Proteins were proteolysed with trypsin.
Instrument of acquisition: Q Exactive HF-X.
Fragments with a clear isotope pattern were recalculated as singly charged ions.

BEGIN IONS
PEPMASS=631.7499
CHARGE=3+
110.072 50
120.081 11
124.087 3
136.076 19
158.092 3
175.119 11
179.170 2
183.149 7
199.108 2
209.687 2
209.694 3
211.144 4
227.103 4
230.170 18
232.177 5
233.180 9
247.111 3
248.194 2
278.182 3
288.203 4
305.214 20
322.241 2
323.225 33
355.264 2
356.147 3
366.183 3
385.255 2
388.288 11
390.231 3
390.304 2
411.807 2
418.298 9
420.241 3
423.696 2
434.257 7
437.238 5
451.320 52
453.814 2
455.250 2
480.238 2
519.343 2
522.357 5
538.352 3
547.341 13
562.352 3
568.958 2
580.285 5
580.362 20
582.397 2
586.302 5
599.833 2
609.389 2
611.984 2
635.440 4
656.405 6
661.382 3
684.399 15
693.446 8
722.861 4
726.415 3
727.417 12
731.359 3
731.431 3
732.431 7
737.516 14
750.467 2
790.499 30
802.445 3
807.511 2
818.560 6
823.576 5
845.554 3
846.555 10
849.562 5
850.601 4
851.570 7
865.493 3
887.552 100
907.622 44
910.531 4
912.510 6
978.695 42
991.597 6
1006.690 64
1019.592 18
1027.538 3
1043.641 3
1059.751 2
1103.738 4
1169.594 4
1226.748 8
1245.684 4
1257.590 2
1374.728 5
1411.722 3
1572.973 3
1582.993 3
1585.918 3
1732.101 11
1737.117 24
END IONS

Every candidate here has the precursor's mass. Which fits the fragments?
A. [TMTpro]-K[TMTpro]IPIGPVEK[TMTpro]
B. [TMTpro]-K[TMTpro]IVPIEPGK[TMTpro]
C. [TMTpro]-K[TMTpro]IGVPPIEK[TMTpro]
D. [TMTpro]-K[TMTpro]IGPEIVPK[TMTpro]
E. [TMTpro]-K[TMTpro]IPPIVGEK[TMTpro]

Candidate C, [TMTpro]-K[TMTpro]IGVPPIEK[TMTpro]. A count of matched b and y ions gives 5 for A, 5 for B, 11 for C, 5 for D and 5 for E.

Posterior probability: 99%
Fragment annotation:
  305.214 cleaved tag
  437.238 internal-PPIE
  451.320 y1
  562.352 y2-H2O
  580.362 y2
  693.446 y3
  737.516 b1
  790.499 y4
  850.601 b2
  887.552 y5
  907.622 b3
  978.695 a4
  1006.690 b4
  1043.641 y7
  1103.738 b5